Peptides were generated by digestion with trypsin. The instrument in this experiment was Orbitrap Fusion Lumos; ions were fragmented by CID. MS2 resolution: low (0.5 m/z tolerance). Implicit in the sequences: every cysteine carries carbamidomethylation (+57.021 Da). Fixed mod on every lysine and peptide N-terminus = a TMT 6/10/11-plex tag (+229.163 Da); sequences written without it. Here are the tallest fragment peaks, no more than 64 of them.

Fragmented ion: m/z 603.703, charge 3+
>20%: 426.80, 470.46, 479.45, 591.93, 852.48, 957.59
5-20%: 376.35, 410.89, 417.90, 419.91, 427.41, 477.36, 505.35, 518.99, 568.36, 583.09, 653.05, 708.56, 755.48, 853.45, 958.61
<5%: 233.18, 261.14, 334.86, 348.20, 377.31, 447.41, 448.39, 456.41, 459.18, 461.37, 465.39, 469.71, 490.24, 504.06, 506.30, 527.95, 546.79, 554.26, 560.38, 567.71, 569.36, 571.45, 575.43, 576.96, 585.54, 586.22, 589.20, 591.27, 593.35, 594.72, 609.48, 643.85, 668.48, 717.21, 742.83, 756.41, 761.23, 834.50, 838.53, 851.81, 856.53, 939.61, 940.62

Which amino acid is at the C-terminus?
K, lysine.

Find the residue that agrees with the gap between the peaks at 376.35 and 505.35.
That is a gap of 129.00, so it matches glutamate (E) (residue mass 129.04).

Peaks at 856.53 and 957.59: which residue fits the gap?
That is a gap of 101.06, so it matches threonine (T) (residue mass 101.05).

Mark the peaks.
  376.35 y1 +K
  505.35 y2 +E
  852.48 y5 +PYS
  426.80 y5²⁺
  477.36 y6²⁺ +T
  571.45 y8²⁺ +ST
  456.41 b2 +LL
  668.48 b4 +IV
  856.53 b6 +ST
  957.59 b7 +T
  479.45 b7²⁺
  609.48 b9²⁺ +PY
  653.05 b10²⁺ +S
  834.50 y5-H2O
  838.53 b6-H2O
  419.91 b6-H2O²⁺
  939.61 b7-H2O
  470.46 b7-H2O²⁺
  377.31 y1 M+1
  506.30 y2 M+1
  853.45 y5 M+1
  940.62 b7-H2O M+1
  958.61 b7 M+1

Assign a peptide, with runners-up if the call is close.
LLIVSTTPYSEK
Posterior probability: 0.99